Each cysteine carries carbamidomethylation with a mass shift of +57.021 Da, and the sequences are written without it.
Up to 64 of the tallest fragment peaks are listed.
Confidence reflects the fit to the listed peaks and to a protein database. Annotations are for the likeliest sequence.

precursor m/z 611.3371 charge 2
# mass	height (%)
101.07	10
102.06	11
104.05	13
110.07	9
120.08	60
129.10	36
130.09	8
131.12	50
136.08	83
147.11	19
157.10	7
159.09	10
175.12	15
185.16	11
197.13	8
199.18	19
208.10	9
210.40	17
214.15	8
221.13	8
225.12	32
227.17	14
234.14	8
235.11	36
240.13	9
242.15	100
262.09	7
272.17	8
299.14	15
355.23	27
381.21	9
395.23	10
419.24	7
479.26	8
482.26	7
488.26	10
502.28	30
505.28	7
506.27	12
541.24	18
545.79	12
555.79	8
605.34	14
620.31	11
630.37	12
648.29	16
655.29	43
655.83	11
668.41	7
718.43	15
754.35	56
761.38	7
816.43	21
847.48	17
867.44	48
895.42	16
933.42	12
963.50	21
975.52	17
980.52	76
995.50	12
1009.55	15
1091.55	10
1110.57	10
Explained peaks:
| m/z | ion |
|---|---|
| 147.11 | y1 +K |
| 234.14 | y2 +S |
| 381.21 | y3 +F |
| 541.24 | y4 +C |
| 655.29 | y5 +N |
| 754.35 | y6 +V |
| 867.44 | y7 +I |
| 980.52 | y8 +L |
| 242.15 | b2 +LQ |
| 355.23 | b3 +L |
| 129.10 | y1-H2O |
| 130.09 | y1-NH3 |
| 963.50 | y8-NH3 |
| 482.26 | y8-NH3++ |
| 1091.55 | y9-NH3 |
| 545.79 | y9-H2O++ |
| 225.12 | b2-NH3 |
| 214.15 | a2 |
| 199.18 | int LI-CO |
| 227.17 | int LI |
| 235.11 | int FS |
| 101.07 | imm Q |
| 120.08 | imm F |
Interpretation: LQLIVNCFSK
P(correct): 0.99
Modified residues: only the fixed ones
Molecular formula: C55H92N14O15S
Calculated monoisotopic mass: 1220.6587 Da
Error: +0.8 ppm
Share of listed intensity explained: 53%
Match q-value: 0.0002
Protein: Uncharacterized protein LOC116289893 (LOC116289893, A0A6P8HC41)
Protein positions: 50-59
Precursor neutral mass: 1220.660 Da
Residues the ladder does not order: L1-Q2

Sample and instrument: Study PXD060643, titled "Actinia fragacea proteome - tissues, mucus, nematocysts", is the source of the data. Sample organism: Actinia fragacea. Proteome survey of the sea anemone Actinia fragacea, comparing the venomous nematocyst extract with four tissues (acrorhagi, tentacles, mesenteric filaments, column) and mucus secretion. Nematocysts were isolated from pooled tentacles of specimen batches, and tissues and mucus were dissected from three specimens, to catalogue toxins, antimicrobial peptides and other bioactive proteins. The sample: material: nematocysts; extract: SDT buffer protein extract, trypsin digest. The digestion used trypsin. MS used: Q Exactive HF.